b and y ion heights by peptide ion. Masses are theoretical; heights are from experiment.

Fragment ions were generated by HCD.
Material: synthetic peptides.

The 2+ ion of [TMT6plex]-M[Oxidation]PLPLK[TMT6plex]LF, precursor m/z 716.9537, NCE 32
(377.206 560) b1
(423.786 50) y5++
(474.258 20) b2
(528.855 30) y7++
(577.872 170) b6++
(587.342 170) b3
(634.414 230) b7++
(636.428 90) y3
(749.512 30) y4
(797.479 10) b5
(846.565 710) y5
(959.649 50) y6
(1056.702 1000) y7

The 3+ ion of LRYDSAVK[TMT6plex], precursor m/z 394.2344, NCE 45
(270.192 190) b2
(376.276 1000) y1
(433.256 30) b3
(475.344 220) y2
(546.381 10) y3
(548.283 530) b4
(635.315 120) b5
(706.352 10) b6

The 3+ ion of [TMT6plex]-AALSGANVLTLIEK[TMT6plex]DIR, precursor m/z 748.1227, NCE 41
(175.119 220) y1
(288.203 1000) y2
(301.207 180) b1
(372.244 260) b2
(380.748 20) y4++
(403.230 30) y3
(485.328 190) b3
(558.353 10) y7++
(572.361 120) b4
(608.877 30) y8++
(629.382 200) b5
(665.419 20) y9++
(700.419 250) b6
(760.488 50) y4
(814.462 420) b7
(836.004 10) y13++
(879.520 20) y14++
(889.530 50) y5
(913.530 130) b8
(936.062 10) y15++
(971.580 10) y16++
(978.083 90) b15++
(1002.615 60) y6
(1026.615 40) b9
(1034.625 20) b16++
(1115.699 50) y7
(1127.662 20) b10
(1216.746 110) y8
(1329.830 60) y9
(1428.899 20) y10

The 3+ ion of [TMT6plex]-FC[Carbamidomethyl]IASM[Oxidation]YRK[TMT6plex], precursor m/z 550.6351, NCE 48
(266.692 50) y2++
(348.224 110) y3++
(376.276 630) y1
(377.239 680) b1
(537.269 1000) b2
(650.353 340) b3
(721.390 220) b4
(808.422 140) b5
(1273.659 50) y8
(1274.622 60) b8

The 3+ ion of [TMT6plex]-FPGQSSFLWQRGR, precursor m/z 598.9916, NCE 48
(175.119 240) y1
(232.140 220) y2
(351.693 30) y5++
(377.239 1000) b1
(388.242 20) y3
(408.235 20) y6++
(474.291 70) b2
(481.770 20) y7++
(516.300 20) y4
(525.286 20) y8++
(531.313 340) b3
(568.802 10) y9++
(659.371 160) b4
(702.379 30) y5
(709.868 60) y12++
(746.403 60) b5
(833.435 50) b6
(980.504 30) b7

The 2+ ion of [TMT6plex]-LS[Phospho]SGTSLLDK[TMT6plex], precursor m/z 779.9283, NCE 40
(343.254 330) b1
(376.276 1000) y1
(491.303 200) y2
(510.253 10) b2
(604.387 140) y3
(717.471 60) y4
(804.503 50) y5
(905.551 20) y6
(962.572 30) y7
(1049.604 40) y8

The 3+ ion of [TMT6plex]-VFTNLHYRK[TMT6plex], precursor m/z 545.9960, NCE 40
(266.692 50) y2++
(329.239 450) b1
(348.224 90) y3++
(376.276 1000) y1
(416.753 190) y4++
(471.274 130) b6++
(473.295 80) y5++
(476.307 250) b2
(530.317 100) y6++
(577.355 280) b3
(580.841 120) y7++
(630.856 80) b8++
(654.375 440) y8++
(691.398 990) b4
(695.440 100) y3
(804.482 620) b5
(832.499 130) y4
(941.541 110) b6
(945.583 60) y5
(1059.626 70) y6
(1104.604 80) b7
(1160.674 90) y7
(1307.742 170) y8

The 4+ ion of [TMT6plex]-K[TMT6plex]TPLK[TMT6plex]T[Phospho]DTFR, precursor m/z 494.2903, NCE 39
(175.119 830) y1
(294.218 320) b1++
(322.187 120) y2
(344.742 460) b2++
(419.295 190) b5+++
(423.235 1000) y3
(449.810 130) b4++
(517.975 50) b7+++
(538.262 110) y4
(587.428 30) b1
(628.439 30) b5++

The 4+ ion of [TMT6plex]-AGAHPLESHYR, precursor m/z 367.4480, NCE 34
(175.119 160) y1
(238.124 120) y3++
(281.640 60) y4++
(283.666 120) b4++
(301.156 80) y7+++
(301.207 60) b1
(332.192 40) b5++
(338.182 310) y2
(346.162 20) y5++
(358.229 420) b2
(388.734 40) b6++
(402.704 70) y6++
(429.266 1000) b3
(451.230 60) y7++
(453.256 30) b7++
(475.241 100) y3
(496.772 10) b8++
(562.273 290) y4
(566.325 210) b4
(691.316 350) y5
(804.400 270) y6
(901.453 20) y7

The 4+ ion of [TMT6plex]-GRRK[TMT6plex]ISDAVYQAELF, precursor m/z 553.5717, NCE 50
(166.086 640) y1
(279.170 90) y2
(287.192 30) b1
(386.261 60) b6+++
(424.603 640) b7+++
(448.282 300) b8+++
(478.830 30) b4++
(481.305 160) b9+++
(535.659 120) b10+++
(578.346 50) b11+++
(578.888 90) b6++
(636.401 1000) b7++
(671.920 340) b8++
(721.454 240) b9++
(802.985 150) b10++
(867.015 50) b11++

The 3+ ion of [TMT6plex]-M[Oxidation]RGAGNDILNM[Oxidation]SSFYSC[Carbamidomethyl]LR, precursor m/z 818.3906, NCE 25
(175.119 100) y1
(448.234 30) y3
(474.232 1000) b7++
(530.774 210) b8++
(535.266 100) y4
(583.752 30) y9++
(587.316 390) b9++
(640.774 50) y10++
(644.337 280) b10++
(698.329 110) y5
(717.855 270) b11++
(753.858 40) y12++
(761.371 170) b12++
(804.887 90) b13++
(832.430 30) b6
(845.397 170) y6
(878.421 80) b14++
(932.429 190) y7
(959.953 100) b15++
(1003.469 40) b16++
(1019.461 320) y8
(1060.541 70) b8
(1083.484 40) b17++
(1140.026 50) b18++
(1166.497 100) y9
(1173.625 90) b9
(1280.540 190) y10
(1393.624 100) y11
(1506.708 170) y12

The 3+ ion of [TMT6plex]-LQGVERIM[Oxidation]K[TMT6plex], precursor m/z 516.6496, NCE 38
(262.159 32) y2++
(318.701 106) y3++
(343.254 511) b1
(376.276 1000) y1
(396.752 160) y4++
(456.777 776) b6++
(461.273 11) y5++
(471.313 479) b2
(510.807 11) y6++
(513.319 74) b7++
(523.311 351) y2
(528.334 787) b3
(539.318 85) y7++
(586.837 53) b8++
(603.347 149) y8++
(627.403 553) b4
(636.395 149) y3
(756.445 245) b5

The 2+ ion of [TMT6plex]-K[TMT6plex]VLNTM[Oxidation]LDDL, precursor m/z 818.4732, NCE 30
(247.129 60) y2
(362.156 20) y3
(475.240 40) y4
(507.839 320) b5++
(581.357 620) b6++
(587.428 140) b1
(622.275 20) y5
(637.899 380) b7++
(686.497 110) b2
(695.412 790) b8++
(723.323 40) y6
(752.926 1000) b9++
(799.581 120) b3
(837.366 20) y7
(913.624 130) b4
(1014.671 80) b5
(1161.707 40) b6

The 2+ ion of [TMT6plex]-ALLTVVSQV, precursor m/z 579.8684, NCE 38
(118.086 20) y1
(246.145 80) y2
(301.207 90) b1
(333.177 70) y3
(414.291 210) b2
(527.375 340) b3
(628.423 1000) b4
(727.492 910) b5
(826.560 250) b6
(913.592 70) b7